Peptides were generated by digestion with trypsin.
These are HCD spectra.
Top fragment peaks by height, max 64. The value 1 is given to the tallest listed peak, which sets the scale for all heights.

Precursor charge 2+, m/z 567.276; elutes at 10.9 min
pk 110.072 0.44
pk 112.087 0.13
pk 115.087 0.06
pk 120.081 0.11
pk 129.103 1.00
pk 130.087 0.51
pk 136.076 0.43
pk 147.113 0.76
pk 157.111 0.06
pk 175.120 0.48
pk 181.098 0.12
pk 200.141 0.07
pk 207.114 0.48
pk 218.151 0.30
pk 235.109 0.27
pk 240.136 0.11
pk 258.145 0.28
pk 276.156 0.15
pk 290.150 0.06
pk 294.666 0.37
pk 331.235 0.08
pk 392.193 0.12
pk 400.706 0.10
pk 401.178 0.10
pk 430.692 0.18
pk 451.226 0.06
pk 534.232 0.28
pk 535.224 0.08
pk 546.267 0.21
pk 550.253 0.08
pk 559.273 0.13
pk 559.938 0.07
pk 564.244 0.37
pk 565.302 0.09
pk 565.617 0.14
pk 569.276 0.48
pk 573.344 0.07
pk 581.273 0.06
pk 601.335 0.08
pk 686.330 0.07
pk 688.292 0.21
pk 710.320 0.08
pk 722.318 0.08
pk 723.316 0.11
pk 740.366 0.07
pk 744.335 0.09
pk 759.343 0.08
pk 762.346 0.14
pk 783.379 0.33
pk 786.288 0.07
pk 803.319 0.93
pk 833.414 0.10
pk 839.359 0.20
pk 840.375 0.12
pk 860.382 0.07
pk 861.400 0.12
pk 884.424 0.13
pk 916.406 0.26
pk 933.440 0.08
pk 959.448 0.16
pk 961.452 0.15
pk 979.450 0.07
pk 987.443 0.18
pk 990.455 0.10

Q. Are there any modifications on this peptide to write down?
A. None.

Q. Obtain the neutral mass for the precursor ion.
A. Using (m/z − 1.00728) × 2, the mass is 1132.537 Da.

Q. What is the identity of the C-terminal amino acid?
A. Lysine [K].

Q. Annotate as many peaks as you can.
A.
147.113	y1
218.151	y2
331.235	y3
401.178	b3
688.292	b6
803.319	b7
916.406	b8
987.443	b9
129.103	y1-H2O
130.087	y1-NH3
200.141	y2-H2O
786.288	b7-NH3
959.448	a9
112.087	imm R-NH3

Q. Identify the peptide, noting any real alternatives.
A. REDATDDLAK
Confidence in the match: 99%

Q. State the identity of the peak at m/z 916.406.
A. The identity of the m/z 916.406 peak is b8: the first 8 residues (REDATDDL), charge 1+.

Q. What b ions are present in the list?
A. b3, b6, b7, b8 and b9.

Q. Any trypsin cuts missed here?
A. 1, on the C-terminal side of R1.